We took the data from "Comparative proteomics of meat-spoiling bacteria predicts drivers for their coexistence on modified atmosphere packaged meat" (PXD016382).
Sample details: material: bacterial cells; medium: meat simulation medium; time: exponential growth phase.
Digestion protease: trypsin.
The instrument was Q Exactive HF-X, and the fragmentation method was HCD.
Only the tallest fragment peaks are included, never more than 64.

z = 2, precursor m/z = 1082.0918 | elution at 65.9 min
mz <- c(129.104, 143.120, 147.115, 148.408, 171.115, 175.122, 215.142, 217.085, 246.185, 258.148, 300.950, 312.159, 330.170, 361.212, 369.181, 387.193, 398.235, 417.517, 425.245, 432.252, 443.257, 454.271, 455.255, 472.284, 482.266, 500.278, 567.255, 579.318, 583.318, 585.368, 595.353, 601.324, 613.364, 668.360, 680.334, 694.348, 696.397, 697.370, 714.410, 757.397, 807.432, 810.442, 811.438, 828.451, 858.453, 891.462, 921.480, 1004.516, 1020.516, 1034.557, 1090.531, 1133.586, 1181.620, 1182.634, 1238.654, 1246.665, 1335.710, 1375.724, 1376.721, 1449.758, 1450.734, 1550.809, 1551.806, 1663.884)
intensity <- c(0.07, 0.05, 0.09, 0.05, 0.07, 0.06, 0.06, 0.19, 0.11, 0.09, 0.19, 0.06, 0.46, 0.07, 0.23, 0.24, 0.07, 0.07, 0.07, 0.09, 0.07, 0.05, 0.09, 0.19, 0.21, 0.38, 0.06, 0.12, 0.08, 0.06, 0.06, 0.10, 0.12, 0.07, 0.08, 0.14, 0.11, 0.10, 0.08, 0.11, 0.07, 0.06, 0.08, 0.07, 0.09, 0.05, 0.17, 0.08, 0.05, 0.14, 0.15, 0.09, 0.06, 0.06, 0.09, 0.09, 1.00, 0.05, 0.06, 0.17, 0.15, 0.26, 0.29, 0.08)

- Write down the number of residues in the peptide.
  20 residues long.

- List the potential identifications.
  #1 GISELITNPGFINLDFADVK - 90%

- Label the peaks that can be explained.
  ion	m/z
y1	147.115
y2	246.185
y3	361.212
y4	432.252
y5	579.318
y6	694.348
y7	807.432
y8	921.480
y9	1034.557
y10	1181.620
y11	1238.654
y12	1335.710
y12²⁺	668.360
y13	1449.758
y14	1550.809
y15	1663.884
b2	171.115
b3	258.148
b4	387.193
b5	500.278
b6	613.364
b7	714.410
b8	828.451
y1-H2O	129.104
b4-H2O	369.181
b5-H2O	482.266
b6-H2O	595.353
b7-H2O	696.397
b8-H2O	810.442
b8-NH3	811.438
a2	143.120
a5	472.284
a6	585.368
int IT	215.142
int SE	217.085
int ISE-H2O	312.159
int ISE	330.170
int ISEL	443.257
y10 iso1	1182.634
y14 iso1	1551.806